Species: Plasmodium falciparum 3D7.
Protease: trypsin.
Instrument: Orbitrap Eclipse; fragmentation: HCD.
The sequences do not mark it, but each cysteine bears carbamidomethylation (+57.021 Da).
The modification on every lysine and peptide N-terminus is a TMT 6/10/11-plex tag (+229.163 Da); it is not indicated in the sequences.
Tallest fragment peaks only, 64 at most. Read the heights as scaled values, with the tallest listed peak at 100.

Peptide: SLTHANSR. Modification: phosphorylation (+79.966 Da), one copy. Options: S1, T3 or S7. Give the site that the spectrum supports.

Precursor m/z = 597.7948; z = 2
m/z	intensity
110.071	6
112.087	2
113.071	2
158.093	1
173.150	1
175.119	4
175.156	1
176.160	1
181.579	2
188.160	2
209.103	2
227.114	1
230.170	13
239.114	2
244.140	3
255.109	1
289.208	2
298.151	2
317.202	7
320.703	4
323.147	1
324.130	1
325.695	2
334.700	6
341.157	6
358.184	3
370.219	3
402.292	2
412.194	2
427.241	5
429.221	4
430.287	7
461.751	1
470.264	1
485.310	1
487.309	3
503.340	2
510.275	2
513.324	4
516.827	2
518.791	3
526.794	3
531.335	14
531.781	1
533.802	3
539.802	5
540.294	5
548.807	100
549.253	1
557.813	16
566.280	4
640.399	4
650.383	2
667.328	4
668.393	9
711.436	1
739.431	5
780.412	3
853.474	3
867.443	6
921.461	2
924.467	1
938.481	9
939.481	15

The modification sits at S7, so the peptide is SLTHANS[Phospho]R. The evidence from b4^2+ at 334.700, b3 at 531.335 and b4 at 668.393 fits S7 and not T3. S7 fits b1 at 317.202, b3 at 531.335 and b4 at 668.393; the alternative, S1, fails to.

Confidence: 0.99
Peak assignments: [(110.07, "H immonium"), (112.09, "R-17 immonium"), (158.09, "y1-17"), (175.12, "y1"), (209.10, "int. HA"), (230.17, "cleaved tag"), (239.11, "int. TH"), (244.14, "y2-98"), (289.21, "a1"), (317.20, "b1"), (323.15, "int. HAN"), (325.70, "b4-18^2+"), (334.70, "b4^2+"), (358.18, "y3-98"), (370.22, "b5^2+"), (402.29, "a2"), (427.24, "b6^2+"), (429.22, "y4-98"), (430.29, "b2"), (461.75, "b7-98^2+"), (503.34, "a3"), (513.32, "b3-18"), (531.34, "b3"), (548.81, "parent-98^2+"), (566.28, "y5-98"), (640.40, "a4"), (650.38, "b4-18"), (667.33, "y6-98"), (668.39, "b4"), (711.44, "a5"), (739.43, "b5"), (780.41, "y7-98"), (853.47, "b6")]